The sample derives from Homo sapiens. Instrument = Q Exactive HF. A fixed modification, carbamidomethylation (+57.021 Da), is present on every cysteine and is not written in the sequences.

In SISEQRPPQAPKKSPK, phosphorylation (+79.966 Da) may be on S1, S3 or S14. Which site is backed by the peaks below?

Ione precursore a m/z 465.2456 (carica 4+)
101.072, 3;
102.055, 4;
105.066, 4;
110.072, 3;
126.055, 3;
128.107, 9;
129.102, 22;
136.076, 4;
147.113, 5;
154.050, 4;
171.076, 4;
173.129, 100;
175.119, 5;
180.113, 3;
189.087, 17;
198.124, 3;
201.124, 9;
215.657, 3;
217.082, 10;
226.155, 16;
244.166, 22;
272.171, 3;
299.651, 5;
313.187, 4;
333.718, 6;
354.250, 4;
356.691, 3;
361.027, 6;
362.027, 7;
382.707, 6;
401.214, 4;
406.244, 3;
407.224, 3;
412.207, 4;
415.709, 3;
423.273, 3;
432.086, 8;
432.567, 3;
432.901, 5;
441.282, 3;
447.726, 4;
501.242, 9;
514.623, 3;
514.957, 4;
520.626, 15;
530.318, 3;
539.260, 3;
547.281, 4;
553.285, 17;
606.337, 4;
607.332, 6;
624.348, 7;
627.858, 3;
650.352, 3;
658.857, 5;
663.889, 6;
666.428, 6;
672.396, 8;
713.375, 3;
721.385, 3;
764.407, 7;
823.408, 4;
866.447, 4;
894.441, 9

The modified site is S14, giving SISEQRPPQAPKKS(+79.97)PK. When tested against y6(2+) at 382.707, y4 at 539.260 and y12(2+) at 721.385, the placement at S14 holds and the placement at S3 does not. ion(s): b2 at 201.124, y6(2+) at 382.707 and y14(3+) at 553.285 | fits: S14 | does not fit: S1.

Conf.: confident, 99%
Assigned peaks:
  101.072 imm(Q)
  102.055 imm(E)
  129.102 y1-H2O
  147.113 y1
  173.129 a2
  189.087 internal SE-CO
  201.124 b2
  217.082 internal SE
  226.155 y2-H2O
  244.166 y2
  313.187 y3-H3PO4
  333.718 y6-H3PO4(2+)
  354.250 internal PKK
  382.707 y6(2+)
  441.282 y4-H3PO4
  501.242 internal SEQR
  530.318 y10-H3PO4(2+)
  539.260 y4
  553.285 y14(3+)
  666.428 y6-H3PO4
  672.396 y12-H3PO4(2+)
  721.385 y12(2+)
  764.407 y6